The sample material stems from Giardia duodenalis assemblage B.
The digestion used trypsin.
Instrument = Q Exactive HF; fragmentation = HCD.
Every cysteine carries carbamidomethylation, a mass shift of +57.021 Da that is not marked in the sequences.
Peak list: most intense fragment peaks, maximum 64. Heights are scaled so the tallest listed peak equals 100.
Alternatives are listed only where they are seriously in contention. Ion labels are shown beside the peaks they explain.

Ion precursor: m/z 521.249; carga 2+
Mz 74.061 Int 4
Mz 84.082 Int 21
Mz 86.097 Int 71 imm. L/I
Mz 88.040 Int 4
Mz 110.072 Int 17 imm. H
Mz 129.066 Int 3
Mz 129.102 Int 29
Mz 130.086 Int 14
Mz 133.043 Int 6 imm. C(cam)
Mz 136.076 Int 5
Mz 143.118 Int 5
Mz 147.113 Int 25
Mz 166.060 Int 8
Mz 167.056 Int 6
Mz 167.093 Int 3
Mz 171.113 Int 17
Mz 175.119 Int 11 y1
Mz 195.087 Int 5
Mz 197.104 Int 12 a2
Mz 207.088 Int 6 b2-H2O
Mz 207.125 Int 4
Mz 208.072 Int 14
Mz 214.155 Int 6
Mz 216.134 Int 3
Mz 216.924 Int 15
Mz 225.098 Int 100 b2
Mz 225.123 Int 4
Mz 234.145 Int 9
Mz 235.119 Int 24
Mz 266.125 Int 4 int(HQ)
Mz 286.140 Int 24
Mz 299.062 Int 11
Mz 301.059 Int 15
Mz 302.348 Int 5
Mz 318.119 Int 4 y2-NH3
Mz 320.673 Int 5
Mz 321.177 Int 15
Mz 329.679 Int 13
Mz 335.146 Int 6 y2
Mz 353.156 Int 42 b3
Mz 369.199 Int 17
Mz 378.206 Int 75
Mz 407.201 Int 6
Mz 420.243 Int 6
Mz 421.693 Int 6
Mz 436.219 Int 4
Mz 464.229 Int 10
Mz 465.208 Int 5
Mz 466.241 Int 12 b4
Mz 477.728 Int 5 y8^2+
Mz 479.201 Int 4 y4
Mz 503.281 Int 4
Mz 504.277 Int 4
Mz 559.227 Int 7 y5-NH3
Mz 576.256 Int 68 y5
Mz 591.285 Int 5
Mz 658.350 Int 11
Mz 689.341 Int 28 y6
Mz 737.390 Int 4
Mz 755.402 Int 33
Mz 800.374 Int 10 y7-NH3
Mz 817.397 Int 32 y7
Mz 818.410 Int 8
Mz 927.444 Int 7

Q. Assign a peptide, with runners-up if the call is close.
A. SHQLPGSCR
ID confidence: 99%
Looks chimeric with: LGDPHTVSSK (2+), giving 147.113 [y1] | 171.113 [b2] | 234.145 [y2] | 286.140 [b3] | 321.177 [y3] | 420.243 [y4] | 658.350 [y6] | 755.402 [y7]